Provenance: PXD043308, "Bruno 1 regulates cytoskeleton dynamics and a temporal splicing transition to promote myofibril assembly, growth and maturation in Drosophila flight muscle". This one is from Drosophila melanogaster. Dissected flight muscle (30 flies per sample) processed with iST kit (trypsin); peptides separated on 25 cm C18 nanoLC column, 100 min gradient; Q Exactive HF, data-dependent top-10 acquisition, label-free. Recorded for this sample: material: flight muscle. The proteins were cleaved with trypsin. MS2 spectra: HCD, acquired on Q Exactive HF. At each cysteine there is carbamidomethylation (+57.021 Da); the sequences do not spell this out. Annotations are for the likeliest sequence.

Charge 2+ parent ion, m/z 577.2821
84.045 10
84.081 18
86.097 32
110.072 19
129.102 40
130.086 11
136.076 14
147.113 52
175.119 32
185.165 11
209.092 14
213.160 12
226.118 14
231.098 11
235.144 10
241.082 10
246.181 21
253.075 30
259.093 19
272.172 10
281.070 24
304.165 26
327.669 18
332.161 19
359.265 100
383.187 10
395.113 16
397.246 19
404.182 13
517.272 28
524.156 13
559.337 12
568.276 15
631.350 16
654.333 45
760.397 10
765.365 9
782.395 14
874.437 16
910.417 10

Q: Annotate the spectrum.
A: y1 +R = 175.119, y4 +LND = 517.272, y5 +H = 654.333, y5^2 = 327.669, y6 +Q = 782.395, b2 +EE = 259.093, y6-NH3 = 765.365, y6-NH3^2 = 383.187, b2-H2O = 241.082, a2 = 231.098, precursor-H2O^2 = 568.276, imm(E-H2O) = 84.045, imm(L/I) = 86.097, imm(H) = 110.072

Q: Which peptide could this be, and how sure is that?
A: EELQHLNDR
Posterior probability: 0.99

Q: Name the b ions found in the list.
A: b2.